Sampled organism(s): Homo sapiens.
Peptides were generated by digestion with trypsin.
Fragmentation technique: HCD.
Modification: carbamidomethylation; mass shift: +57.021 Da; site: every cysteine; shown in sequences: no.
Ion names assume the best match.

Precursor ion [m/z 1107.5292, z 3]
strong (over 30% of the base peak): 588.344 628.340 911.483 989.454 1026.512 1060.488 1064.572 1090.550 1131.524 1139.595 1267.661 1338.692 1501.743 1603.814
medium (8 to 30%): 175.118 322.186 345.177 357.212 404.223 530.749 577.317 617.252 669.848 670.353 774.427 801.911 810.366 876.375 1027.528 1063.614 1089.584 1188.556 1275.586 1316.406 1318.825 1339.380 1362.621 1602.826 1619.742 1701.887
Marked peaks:
175.12  y(1)
404.22  y(3)
588.34  y(5)
774.43  y(6)
911.48  y(7)
1026.51  y(8)
1139.60  y(9)
1267.66  y(10)
1338.69  y(11)
669.85  y(11)^2
1501.74  y(12)
1602.83  y(13)
801.91  y(13)^2
1701.89  y(14)
617.25  b(5)
876.38  b(8)
989.45  b(9)
1060.49  b(10)
530.75  b(10)^2
1131.52  b(11)
1188.56  b(12)
1275.59  b(13)
1362.62  b(14)
1619.74  b(16)
810.37  b(16)^2
670.35  y(11)^2 isotope
Putative peptide: DRETDTSALAAGSSQEVTYAQLDHWALTQR (confidence 0.99)
Chemical formula: C140H218N42O52; Calculated mass: 3319.5705 Da; Matched intensity: 61%; Cleavages seen: 20 of 29; Protein: Leukocyte-associated immunoglobulin-like receptor 1 (LAIR1, Q6GTX8); Species: Homo sapiens; Neutral mass: 3319.566 Da; Residues the ladder does not order: D1-D5, T6-A8, Q15-E16, A26-L27, T28-Q29